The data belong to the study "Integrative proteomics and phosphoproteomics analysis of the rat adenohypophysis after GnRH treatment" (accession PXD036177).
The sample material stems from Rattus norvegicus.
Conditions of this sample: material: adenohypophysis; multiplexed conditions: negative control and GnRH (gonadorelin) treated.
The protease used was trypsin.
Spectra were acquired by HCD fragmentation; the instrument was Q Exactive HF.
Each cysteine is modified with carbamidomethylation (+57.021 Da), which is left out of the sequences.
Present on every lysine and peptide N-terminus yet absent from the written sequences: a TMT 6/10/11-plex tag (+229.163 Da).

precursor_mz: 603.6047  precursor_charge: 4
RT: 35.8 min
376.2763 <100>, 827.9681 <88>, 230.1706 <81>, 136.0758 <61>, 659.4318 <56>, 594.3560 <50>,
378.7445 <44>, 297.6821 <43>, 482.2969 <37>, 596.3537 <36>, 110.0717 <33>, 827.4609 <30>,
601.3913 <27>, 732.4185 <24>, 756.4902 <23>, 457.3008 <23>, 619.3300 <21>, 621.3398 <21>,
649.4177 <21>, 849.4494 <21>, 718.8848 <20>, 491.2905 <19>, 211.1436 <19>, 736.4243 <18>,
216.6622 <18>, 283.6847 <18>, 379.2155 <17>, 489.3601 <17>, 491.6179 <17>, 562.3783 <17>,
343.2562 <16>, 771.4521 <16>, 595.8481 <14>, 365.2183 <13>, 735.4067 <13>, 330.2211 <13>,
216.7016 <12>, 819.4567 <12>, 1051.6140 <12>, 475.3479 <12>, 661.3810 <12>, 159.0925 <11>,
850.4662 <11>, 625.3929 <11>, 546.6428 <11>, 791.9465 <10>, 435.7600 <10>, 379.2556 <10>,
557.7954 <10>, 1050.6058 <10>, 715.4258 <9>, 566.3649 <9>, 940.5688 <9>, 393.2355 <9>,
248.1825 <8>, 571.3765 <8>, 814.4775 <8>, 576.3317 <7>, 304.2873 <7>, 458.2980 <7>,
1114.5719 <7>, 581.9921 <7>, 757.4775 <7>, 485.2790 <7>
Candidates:
- LNHYLEDKPSPPSVK 99%
Modifications: only the fixed ones
Formula: C102[13C]12H182N23[15N]3O30
Error: +2.8 ppm
Bond coverage: 12 of 14
Taxon: Rattus norvegicus
Identified fragments:
  110.07 immonium H
  136.08 immonium Y
  230.17 tag ion
  297.68 b3^2
  330.22 y4^2
  343.26 b1
  376.28 y1
  378.74 y5^2
  379.22 b4^2
  435.76 b5^2
  457.30 b2
  475.35 y2
  491.29 b8^3
  557.80 b7^2
  562.38 y3
  566.36 a3
  594.36 b3
  649.42 y8^2
  659.43 y4
  715.43 internal-LEDK
  736.42 b8^2
  756.49 y5
  771.45 y10^2
  819.46 b10-H2O^2
  940.57 y7
  1114.57 b7